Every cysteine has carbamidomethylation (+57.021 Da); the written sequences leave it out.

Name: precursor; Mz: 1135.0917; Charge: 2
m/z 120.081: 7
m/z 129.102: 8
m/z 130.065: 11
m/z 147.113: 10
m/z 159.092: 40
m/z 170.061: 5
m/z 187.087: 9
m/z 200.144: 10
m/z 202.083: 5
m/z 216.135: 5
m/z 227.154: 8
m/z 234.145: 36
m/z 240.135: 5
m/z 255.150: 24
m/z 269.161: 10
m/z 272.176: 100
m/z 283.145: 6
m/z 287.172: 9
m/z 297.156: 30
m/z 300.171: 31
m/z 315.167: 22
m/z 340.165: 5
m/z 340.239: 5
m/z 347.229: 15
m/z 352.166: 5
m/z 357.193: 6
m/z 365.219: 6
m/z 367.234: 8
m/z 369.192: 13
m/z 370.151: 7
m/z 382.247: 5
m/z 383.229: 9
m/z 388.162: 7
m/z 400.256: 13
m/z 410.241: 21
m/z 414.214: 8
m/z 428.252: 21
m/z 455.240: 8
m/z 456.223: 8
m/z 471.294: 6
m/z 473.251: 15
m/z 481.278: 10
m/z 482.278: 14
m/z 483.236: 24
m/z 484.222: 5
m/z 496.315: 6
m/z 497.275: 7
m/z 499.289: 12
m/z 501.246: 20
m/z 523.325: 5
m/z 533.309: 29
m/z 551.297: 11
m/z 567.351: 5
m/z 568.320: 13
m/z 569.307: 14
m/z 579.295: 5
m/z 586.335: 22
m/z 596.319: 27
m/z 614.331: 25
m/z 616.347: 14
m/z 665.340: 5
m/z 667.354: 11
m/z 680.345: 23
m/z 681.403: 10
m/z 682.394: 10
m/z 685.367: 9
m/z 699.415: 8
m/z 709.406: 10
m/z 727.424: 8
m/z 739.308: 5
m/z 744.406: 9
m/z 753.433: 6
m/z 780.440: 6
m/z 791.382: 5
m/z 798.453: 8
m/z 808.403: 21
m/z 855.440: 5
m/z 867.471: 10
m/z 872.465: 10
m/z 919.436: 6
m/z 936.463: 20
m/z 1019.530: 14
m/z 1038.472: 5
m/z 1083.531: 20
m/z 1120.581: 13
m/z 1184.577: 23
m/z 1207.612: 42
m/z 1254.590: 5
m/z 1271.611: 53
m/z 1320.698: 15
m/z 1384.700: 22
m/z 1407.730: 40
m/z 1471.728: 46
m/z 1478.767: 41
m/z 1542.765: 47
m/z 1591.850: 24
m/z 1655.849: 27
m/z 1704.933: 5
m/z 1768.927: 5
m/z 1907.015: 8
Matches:
  WIGGSILASLSTFQQM[Oxidation]WISK (prob. 0.99)
Modifications: oxidation on M16; Formula: C105H161N25O29S; Calculated mass: 2268.1613 Da; Precursor error: +3.3 ppm; Share of listed intensity explained: 69%; Backbone bonds with an ion: 18 of 19; Observed mass: 2268.169 Da; Order not shown by the fragments: W1-I2
Peak identities:
- 272.176: a2
- 1271.611: y10
- 1542.765: y13
- 1471.728: y12
- 1207.612: y10-CH4SO
- 1478.767: y13-CH4SO
- 1407.730: y12-CH4SO
- 159.092: Imm-W
- 234.145: y2
- 300.171: b2
- 533.309: y4
- 1655.849: y14
- 596.319: b6-H2O
- 614.331: b6
- 483.236: b5-H2O
- 1591.850: y14-CH4SO
- 1184.577: y9
- 680.345: y5
- 586.335: a6
- 315.167: int IGGS
- 1384.700: y11
- 808.403: y6
- 501.246: b5
- 1083.531: y8
- 936.463: y7
- 347.229: y3
- 1320.698: y11-CH4SO
- 473.251: a5
- 1019.530: y8-CH4SO
- 616.347: y5-CH4SO
- 1120.581: y9-CH4SO
- 872.465: y7-CH4SO
- 147.113: y1
- 709.406: b7-H2O
- 867.471: b9-H2O
- 744.406: y6-CH4SO
- 129.102: y1-H2O
- 798.453: b8
- 414.214: b4
- 120.081: Imm-F
- 919.436: y7-NH3
- 780.440: b8-H2O
- 357.193: b3
- 1704.933: y15-CH4SO
- 1254.590: y10-NH3
- 791.382: y6-NH3
- 202.083: int GGS
- 216.135: y2-H2O
- 1768.927: y15

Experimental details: Sample: Homo sapiens. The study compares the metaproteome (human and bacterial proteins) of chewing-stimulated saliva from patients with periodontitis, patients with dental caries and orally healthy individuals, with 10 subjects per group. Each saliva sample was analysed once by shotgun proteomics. Sample details: material: stimulated saliva; extract: LysC and trypsin digest; method: nano-LC C18 reversed phase, Q Exactive HF, top12 DDA HCD. Fragmented using HCD.